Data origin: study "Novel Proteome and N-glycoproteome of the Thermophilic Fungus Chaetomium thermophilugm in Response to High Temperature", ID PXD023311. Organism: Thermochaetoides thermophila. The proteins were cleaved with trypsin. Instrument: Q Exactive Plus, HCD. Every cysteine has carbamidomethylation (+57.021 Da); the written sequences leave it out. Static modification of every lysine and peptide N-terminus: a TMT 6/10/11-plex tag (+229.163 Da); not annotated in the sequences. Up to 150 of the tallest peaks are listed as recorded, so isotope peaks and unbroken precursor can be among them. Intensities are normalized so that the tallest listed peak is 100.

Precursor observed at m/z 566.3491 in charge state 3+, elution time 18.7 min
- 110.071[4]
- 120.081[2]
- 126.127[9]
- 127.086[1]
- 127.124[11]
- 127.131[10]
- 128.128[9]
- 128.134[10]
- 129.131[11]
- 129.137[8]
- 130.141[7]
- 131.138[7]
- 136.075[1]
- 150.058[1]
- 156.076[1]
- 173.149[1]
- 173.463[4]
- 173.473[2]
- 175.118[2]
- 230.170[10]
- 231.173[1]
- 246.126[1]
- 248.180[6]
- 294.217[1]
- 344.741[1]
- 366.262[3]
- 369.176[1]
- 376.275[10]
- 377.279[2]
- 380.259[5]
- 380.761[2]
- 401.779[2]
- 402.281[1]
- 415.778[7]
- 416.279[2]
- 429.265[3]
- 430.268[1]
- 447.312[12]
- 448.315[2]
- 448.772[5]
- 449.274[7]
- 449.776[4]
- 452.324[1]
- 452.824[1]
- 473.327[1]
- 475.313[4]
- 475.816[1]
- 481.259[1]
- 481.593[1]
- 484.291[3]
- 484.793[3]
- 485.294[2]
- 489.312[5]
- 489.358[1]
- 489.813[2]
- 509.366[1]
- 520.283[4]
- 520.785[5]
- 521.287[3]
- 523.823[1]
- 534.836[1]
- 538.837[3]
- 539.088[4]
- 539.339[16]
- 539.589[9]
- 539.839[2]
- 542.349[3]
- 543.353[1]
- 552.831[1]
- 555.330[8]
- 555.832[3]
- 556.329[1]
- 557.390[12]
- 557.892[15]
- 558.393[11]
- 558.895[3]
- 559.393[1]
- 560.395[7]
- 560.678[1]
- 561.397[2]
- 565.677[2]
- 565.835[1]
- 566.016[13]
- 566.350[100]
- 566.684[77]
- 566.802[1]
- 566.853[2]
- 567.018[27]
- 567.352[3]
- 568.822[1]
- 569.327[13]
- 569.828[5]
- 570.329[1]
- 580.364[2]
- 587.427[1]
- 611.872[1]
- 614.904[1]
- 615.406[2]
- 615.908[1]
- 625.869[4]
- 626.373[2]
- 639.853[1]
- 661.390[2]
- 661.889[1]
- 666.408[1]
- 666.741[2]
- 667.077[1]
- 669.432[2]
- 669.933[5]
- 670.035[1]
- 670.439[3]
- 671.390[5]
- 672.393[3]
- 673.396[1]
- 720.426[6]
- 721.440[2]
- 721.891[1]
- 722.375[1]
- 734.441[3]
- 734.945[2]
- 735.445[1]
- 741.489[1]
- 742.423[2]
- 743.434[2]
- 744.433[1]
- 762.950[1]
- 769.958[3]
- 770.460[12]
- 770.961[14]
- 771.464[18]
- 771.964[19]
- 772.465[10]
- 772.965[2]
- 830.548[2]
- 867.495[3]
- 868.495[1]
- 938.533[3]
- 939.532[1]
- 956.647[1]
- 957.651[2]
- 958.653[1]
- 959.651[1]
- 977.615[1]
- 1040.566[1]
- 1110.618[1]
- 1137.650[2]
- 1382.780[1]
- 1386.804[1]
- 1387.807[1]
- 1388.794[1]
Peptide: KTAAFCIAK
Conf.: 99%
Alternatives: -
PTMs: only the fixed ones
Theoretical neutral mass: 1696.0314 Da
Precursor error: -3.5 ppm
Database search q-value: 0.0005
Precursor neutral mass: 1696.025 Da
Order not shown by the fragments: none
Matched peaks:
m/z 376.275: y1+
m/z 447.312: y2+
m/z 560.395: y3+
m/z 720.426: y4+
m/z 867.495: y5+
m/z 938.533: y6+
m/z 1110.618: y8+
m/z 587.427: b1+
m/z 294.217: b1++
m/z 344.741: b2++
m/z 380.259: b3++
m/z 830.548: b4+
m/z 415.778: b4++
m/z 977.615: b5+
m/z 489.312: b5++
m/z 1137.650: b6+
m/z 569.327: b6++
m/z 625.869: b7++
m/z 661.390: b8++
m/z 560.678: precursor-NH3+++
m/z 566.350: precursor+++
m/z 120.081: imm(F)
m/z 230.170: whole tag
m/z 126.127: reporter ion
m/z 127.124: reporter ion
m/z 127.131: reporter ion
m/z 128.128: reporter ion
m/z 128.134: reporter ion
m/z 129.131: reporter ion
m/z 129.137: reporter ion
m/z 130.141: reporter ion
m/z 131.138: reporter ion
m/z 231.173: whole tag iso1
m/z 377.279: y1+ iso1
m/z 380.761: b3++ iso1
m/z 416.279: b4++ iso1
m/z 448.315: y2+ iso1
m/z 489.813: b5++ iso1
m/z 561.397: y3+ iso1
m/z 566.684: precursor+++ iso1
m/z 567.018: precursor+++ iso2
m/z 567.352: precursor+++ iso3
m/z 569.828: b6++ iso1
m/z 570.329: b6++ iso2
m/z 626.373: b7++ iso1
m/z 661.889: b8++ iso1
m/z 868.495: y5+ iso1
m/z 939.532: y6+ iso1